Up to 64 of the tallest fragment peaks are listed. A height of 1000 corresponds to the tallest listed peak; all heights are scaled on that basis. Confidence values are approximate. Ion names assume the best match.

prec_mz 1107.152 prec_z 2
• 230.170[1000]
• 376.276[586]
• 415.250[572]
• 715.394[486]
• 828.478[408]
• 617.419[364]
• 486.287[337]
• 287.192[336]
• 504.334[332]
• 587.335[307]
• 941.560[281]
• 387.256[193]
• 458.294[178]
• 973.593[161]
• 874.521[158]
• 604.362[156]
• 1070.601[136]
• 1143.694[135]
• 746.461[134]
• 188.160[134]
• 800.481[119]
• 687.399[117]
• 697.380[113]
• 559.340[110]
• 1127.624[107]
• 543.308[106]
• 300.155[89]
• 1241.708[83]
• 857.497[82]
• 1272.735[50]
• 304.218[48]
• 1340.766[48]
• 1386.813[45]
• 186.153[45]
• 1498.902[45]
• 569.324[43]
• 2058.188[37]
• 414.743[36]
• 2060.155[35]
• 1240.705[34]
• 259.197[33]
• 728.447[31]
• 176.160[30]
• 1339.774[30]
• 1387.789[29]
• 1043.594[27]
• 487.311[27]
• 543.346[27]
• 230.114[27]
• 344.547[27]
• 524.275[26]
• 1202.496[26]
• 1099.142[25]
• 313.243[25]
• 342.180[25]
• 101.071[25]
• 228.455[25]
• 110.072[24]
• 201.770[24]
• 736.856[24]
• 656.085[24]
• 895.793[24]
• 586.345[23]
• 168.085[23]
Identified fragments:
m/z 376.28: y1 +K(tmt)
m/z 504.33: y2 +Q
m/z 617.42: y3 +L
m/z 746.46: y4 +E
m/z 874.52: y5 +Q
m/z 973.59: y6 +V
m/z 1143.69: y8 +GL
m/z 1272.74: y9 +E
m/z 1498.90: y11 +LL
m/z 287.19: b1 +(tmt)-G
m/z 415.25: b2 +Q
m/z 486.29: b3 +A
m/z 587.34: b4 +T
m/z 715.39: b5 +Q
m/z 828.48: b6 +L
m/z 941.56: b7 +L
m/z 1070.60: b8 +E
m/z 1127.62: b9 +G
m/z 1240.71: b10 +L
m/z 1339.77: b11 +V
m/z 487.31: y2-NH3
m/z 728.45: y4-H2O
m/z 857.50: y5-NH3
m/z 569.32: b4-H2O
m/z 697.38: b5-H2O
m/z 259.20: a1
m/z 387.26: a2
m/z 458.29: a3
m/z 559.34: a4
m/z 687.40: a5
m/z 800.48: a6
m/z 230.11: internal TQ
m/z 300.16: internal LEG
m/z 101.07: imm(Q)
m/z 230.17: tag ion
m/z 1340.77: b11 M+1
Likeliest peptide: (tmt)-GQATQLLEGLVQELQK(tmt) - 99%
Elemental formula: C92[13C]8H171N23[15N]2O30
Intensity explained: 86%
Protein match: Signal transducer and activator of transcription 5A (Stat5a, P42230)
Species: Mus musculus
Measured neutral mass: 2212.289 Da

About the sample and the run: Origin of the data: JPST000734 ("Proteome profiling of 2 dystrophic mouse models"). Derived from Mus musculus. Experimental condition: strain: C57BL/6 background; material: tibialis anterior muscle; health: mixed: healthy and Duchenne muscular dystrophy models; multiplexed genotypes: wild type, mdx, mdx52 (3 mice each); fraction: IEF fraction 55. Protease used: trypsin. Instrument used: Q Exactive. Fragmentation used: HCD.